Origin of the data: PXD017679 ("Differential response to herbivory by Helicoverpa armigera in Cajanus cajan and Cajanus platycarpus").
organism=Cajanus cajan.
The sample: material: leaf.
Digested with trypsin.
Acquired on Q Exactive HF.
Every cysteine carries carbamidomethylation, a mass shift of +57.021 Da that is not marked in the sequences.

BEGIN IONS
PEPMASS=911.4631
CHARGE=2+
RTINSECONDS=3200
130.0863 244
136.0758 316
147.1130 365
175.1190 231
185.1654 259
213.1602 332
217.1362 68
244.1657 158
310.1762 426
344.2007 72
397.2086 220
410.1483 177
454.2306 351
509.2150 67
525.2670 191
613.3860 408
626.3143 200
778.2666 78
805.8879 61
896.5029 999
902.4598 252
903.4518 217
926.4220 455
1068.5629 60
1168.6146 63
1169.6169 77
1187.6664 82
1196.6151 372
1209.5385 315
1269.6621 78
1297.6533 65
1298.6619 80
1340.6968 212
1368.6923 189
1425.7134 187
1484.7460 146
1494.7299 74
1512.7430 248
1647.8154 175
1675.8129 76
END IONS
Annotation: y(1) +K = 147.1130, y(2) +Y = 310.1762, y(3) +S = 397.2086, y(4) +G = 454.2306, y(5) +A = 525.2670, y(6) +T = 626.3143, y(9) +GNE = 926.4220, y(12) +PAD = 1209.5385, b(2) +VL = 213.1602, b(3) +M = 344.2007, b(5) +LR = 613.3860, b(8) +PAD = 896.5029, b(11) +GNE = 1196.6151, b(12) +T = 1297.6533, b(13) +A = 1368.6923, b(14) +G = 1425.7134, b(15) +S = 1512.7430, b(16) +Y = 1675.8129, y(1)-NH3 = 130.0863, b(15)-H2O = 1494.7299, a(2) = 185.1654, a(11) = 1168.6146, a(12) = 1269.6621, a(13) = 1340.6968, a(15) = 1484.7460, a(16) = 1647.8154, parent-H2O++ = 902.4598, imm. Y = 136.0758, a(11) isotope = 1169.6169, b(12) isotope = 1298.6619
Interpretation: VLMLRPADGNETAGSYK
Reliability: 0.99
Calculated monoisotopic mass: 1820.9091 Da
Mass error: +1.4 ppm
Share of listed intensity explained: 86%
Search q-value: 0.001
Protein's organism: Cajanus cajan
Neutral mass: 1820.912 Da
Residues the ladder does not order: V1-L2, L4-R5, P6-D8, G9-E11